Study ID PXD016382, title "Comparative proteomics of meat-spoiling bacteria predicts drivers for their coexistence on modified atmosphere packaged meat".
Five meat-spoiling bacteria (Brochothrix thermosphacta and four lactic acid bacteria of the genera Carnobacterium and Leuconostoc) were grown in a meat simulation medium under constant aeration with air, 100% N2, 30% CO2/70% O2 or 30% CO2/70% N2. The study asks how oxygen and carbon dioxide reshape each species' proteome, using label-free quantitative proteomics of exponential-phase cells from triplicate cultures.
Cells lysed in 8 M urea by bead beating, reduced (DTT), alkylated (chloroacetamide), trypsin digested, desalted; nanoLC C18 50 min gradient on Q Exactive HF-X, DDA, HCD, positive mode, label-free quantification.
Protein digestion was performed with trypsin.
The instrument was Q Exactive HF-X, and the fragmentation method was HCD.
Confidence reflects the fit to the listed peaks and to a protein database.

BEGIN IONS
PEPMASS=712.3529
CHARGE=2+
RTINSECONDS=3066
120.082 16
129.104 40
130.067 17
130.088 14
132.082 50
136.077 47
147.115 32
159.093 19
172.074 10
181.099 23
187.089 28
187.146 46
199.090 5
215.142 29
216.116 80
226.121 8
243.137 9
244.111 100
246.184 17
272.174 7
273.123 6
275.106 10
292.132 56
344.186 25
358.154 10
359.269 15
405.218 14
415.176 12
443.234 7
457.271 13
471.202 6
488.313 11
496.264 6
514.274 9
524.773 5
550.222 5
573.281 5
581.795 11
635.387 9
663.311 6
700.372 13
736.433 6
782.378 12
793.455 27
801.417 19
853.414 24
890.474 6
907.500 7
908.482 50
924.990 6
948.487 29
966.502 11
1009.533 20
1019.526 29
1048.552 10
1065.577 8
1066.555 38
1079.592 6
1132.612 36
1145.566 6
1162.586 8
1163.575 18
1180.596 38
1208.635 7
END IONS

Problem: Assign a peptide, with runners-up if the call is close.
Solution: GWNGTN[+0.9840]GTFELVK (98%)

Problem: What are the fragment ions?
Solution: [(120.08, "imm. F"), (129.10, "y1-H2O"), (130.09, "y1-NH3"), (147.12, "y1"), (159.09, "imm. W"), (172.07, "int NG"), (215.14, "int EL-CO"), (216.12, "a2"), (243.14, "int EL"), (244.11, "b2"), (246.18, "y2"), (273.12, "int NGT"), (358.15, "b3"), (359.27, "y3"), (415.18, "b4"), (488.31, "y4"), (496.26, "y9-H2O++"), (524.77, "y10-H2O++"), (581.80, "y11-H2O++"), (635.39, "y5"), (736.43, "y6"), (793.46, "y7"), (890.47, "y8-H2O"), (908.48, "y8"), (1009.53, "y9"), (1048.55, "y10-H2O"), (1066.56, "y10"), (1162.59, "y11-H2O"), (1163.58, "y11-NH3"), (1180.60, "y11")]